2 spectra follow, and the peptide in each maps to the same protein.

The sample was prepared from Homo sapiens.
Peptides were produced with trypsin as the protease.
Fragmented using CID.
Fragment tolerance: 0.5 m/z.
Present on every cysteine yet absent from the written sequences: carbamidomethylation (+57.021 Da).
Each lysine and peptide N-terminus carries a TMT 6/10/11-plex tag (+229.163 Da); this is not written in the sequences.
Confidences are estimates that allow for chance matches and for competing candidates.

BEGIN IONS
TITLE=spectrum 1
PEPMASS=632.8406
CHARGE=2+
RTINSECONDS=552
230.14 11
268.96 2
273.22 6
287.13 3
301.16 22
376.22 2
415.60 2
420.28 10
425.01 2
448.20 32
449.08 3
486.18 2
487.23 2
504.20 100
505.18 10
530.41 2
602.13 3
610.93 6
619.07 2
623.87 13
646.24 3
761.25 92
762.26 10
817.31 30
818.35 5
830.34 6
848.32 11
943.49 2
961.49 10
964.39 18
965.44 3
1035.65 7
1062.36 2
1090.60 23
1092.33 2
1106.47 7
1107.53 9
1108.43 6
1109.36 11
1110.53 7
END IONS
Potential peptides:
* AFPTDSLER [almost certain, 99%]
Fragment assignments: a1 at 273.22 | y2-NH3 at 287.13 | b1 at 301.16 | a2 at 420.28 | b2 at 448.20 | b2 13C at 449.08 | y4-H2O at 486.18 | y4 at 504.20 | y4 13C at 505.18 | y5-NH3 at 602.13 | parent-H2O^2 at 623.87 | b4 at 646.24 | b5 at 761.25 | b5 13C at 762.26 | y7 at 817.31 | y7 13C at 818.35 | b6-H2O at 830.34 | b6 at 848.32 | b7-H2O at 943.49 | b7 at 961.49 | y8 at 964.39 | y8 13C at 965.44 | b8 at 1090.60

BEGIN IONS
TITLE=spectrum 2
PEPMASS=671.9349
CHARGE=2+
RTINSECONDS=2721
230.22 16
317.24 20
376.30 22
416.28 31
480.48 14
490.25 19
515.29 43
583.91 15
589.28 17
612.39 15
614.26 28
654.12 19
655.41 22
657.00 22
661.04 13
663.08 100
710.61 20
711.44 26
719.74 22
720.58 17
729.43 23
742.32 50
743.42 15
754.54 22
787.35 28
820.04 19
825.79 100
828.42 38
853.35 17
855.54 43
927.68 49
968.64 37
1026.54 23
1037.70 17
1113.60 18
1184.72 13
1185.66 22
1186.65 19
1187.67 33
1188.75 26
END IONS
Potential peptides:
* SVVVQLLSIR [almost certain, 99%]
Fragment assignments: b1 at 317.24 | b2 at 416.28 | b3 at 515.29 | b4 at 614.26 | parent-H2O^2 at 663.08 | y6-H2O at 711.44 | y6 at 729.43 | b5 at 742.32 | b5 13C at 743.42 | y7 at 828.42 | b6 at 855.54 | y8 at 927.68 | b7 at 968.64 | y9 at 1026.54 | b8-H2O at 1037.70

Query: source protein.
Insulin receptor substrate 4 (IRS4, O14654).

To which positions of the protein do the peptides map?
SVVVQLLSIR (274-283), AFPTDSLER (1102-1110).

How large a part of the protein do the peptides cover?
Coverage: 19 of 1257 residues, 2%.